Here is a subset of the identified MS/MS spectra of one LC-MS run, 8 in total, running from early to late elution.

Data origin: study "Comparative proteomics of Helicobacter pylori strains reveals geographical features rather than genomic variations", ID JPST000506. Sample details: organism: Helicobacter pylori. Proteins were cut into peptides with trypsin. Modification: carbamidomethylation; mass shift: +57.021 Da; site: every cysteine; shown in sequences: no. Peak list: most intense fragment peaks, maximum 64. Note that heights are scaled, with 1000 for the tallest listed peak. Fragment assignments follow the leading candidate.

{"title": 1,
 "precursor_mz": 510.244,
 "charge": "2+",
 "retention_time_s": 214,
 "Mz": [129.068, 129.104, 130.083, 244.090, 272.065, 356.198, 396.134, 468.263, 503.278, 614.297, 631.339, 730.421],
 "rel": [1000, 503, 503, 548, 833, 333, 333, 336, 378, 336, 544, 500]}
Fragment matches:
mz,ion
272.07,b2-18
503.28,y4
631.34,y5
730.42,y6
Top hit: ECVQNLEK
ID confidence: 0.90

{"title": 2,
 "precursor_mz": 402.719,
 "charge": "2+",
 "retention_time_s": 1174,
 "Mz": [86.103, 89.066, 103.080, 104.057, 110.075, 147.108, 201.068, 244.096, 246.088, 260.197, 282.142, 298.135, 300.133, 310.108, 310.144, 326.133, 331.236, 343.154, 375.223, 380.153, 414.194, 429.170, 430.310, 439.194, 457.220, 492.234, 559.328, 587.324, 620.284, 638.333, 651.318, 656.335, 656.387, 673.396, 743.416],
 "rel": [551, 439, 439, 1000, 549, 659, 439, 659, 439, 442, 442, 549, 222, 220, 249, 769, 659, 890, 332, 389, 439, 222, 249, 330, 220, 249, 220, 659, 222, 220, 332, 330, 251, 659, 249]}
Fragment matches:
mz,ion
246.09,b2
260.20,y2
331.24,y3
430.31,y4
673.40,y6
Top hit: MNEVALK
ID confidence: 0.98

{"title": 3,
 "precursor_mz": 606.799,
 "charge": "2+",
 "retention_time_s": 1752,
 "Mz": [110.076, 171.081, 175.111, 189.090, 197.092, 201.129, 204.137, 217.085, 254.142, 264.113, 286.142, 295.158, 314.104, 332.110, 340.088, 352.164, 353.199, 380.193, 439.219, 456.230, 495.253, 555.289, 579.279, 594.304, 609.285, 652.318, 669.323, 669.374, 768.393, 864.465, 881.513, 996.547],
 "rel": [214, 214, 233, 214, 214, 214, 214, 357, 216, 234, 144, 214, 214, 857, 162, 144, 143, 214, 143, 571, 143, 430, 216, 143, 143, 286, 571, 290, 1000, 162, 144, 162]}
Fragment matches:
mz,ion
189.09,a2
217.09,b2
314.10,b3-18
332.11,b3
456.23,y4
555.29,y5
652.32,y6-17
864.47,y8-17
881.51,y8
Top hit: TDDIVNVSGHR
ID confidence: 0.90

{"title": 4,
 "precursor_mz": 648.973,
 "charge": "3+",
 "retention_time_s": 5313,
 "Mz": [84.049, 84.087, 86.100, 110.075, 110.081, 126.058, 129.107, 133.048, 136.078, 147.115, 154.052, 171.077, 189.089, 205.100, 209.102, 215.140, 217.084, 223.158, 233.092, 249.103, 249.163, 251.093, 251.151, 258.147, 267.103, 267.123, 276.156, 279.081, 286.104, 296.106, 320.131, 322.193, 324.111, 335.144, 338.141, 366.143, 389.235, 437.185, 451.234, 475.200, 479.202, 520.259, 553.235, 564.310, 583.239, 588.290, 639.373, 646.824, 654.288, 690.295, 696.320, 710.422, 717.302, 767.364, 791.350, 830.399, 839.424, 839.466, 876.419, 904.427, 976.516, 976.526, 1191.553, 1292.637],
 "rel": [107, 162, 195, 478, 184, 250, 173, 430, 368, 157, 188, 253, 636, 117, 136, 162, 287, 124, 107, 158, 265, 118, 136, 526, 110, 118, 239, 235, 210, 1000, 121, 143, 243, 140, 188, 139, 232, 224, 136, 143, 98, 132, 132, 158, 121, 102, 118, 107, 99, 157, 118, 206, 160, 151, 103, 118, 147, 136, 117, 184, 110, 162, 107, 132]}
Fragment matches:
mz,ion
136.08,Imm-Y
147.12,y1
189.09,a2
217.08,b2
258.15,y2-18
276.16,y2
389.24,y3
437.19,int CYL
639.37,y5
646.82,y11(2+)
710.42,y6
839.47,y7
976.52,y8
1292.64,y11
Top hit: SECYLTSQHEAHILEK
ID confidence: 0.99

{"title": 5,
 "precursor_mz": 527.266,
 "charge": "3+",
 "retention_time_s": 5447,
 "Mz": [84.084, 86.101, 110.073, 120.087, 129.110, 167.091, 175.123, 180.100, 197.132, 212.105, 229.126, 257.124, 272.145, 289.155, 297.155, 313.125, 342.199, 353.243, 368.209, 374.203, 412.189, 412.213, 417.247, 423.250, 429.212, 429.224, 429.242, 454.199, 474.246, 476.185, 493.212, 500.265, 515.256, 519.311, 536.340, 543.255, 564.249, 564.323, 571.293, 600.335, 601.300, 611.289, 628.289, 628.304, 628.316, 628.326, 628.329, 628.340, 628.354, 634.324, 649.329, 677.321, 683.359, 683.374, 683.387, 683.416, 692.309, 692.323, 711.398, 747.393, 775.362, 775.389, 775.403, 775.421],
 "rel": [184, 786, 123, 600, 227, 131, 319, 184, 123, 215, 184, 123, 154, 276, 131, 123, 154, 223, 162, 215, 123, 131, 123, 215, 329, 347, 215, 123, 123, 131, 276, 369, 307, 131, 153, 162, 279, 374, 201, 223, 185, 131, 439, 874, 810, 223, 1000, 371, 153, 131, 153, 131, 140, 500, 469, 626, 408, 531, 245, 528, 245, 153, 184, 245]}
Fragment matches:
mz,ion
289.16,y2
476.19,y4-17
493.21,y4
500.27,b9-17(2+)
564.25,y5
564.32,b5-64
571.29,y6-64
611.29,b5-17
628.33,b5
692.31,y7
747.39,a6
775.39,b6
Top hit: LM[Oxidation]RPNFIGAAGM[Oxidation]NR
ID confidence: 0.90

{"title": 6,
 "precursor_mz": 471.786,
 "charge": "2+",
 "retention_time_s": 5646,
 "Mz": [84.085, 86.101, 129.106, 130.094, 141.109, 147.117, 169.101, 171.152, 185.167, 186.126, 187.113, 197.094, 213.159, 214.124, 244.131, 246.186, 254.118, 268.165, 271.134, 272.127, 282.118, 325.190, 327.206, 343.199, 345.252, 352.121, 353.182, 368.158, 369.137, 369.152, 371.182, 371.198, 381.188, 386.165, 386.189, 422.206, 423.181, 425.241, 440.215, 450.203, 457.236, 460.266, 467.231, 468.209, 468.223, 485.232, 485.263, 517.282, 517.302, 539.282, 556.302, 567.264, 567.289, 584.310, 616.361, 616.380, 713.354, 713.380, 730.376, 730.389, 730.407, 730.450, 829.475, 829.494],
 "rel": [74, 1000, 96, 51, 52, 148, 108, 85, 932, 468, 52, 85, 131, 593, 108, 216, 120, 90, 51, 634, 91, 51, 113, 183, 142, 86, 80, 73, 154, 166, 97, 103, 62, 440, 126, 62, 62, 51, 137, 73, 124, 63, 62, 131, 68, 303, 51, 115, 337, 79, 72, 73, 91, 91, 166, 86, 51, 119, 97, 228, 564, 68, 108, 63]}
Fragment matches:
mz,ion
185.17,a2
213.16,b2
246.19,y2
272.13,int VGD
327.21,b3
345.25,y3
386.17,int NVGD
517.30,y5
616.36,y6
713.38,y7-17
730.41,y7
829.48,y8
Top hit: IVNVGDVVK
ID confidence: 0.99

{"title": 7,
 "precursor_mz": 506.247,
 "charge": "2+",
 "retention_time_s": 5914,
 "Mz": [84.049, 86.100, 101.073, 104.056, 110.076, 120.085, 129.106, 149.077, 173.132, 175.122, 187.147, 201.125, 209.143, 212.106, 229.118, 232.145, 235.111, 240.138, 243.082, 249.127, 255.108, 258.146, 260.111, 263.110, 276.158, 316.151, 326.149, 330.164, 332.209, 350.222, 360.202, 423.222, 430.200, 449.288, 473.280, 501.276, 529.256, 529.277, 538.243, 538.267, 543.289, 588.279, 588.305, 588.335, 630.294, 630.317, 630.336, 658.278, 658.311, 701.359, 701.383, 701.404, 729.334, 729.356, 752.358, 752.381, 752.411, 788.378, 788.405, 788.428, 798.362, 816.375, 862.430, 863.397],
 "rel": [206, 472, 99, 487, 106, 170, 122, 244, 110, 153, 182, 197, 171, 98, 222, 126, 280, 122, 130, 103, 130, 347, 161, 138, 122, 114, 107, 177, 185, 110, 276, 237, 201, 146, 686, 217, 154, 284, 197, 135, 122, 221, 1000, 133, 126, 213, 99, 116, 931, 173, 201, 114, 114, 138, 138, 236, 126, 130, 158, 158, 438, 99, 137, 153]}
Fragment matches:
mz,ion
243.08,b2-17
258.15,y2-18
260.11,b2
276.16,y2
423.22,y3
538.24,y4
752.38,y6
862.43,y7-18
Top hit: MQTIDFEK
ID confidence: 0.90

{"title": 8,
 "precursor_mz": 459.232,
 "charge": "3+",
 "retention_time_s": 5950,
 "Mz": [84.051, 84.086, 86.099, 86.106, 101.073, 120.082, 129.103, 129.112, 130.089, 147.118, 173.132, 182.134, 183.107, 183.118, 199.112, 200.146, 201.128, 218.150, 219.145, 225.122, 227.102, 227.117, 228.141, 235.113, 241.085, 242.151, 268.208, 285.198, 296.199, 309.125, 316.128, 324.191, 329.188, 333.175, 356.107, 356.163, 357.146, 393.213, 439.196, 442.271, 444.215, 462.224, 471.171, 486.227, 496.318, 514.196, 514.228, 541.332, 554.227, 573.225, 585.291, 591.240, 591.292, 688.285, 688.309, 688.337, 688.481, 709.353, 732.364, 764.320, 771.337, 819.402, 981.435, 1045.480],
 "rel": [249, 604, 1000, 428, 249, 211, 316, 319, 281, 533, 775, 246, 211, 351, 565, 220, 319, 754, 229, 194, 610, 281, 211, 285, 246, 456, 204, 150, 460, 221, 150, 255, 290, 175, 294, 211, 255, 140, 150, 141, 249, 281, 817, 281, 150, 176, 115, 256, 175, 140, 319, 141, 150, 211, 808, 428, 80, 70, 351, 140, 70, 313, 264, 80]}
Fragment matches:
mz,ion
129.10,y1-18
130.09,y1-17
173.13,a2
218.15,y2
296.20,b3-18
333.18,y3
442.27,b4
444.22,y4-18
462.22,y4
471.17,int PEED
541.33,b5
688.31,y6
688.34,parent(2+)
Top hit: LSIQVM[Oxidation]PEEDAK
ID confidence: 0.99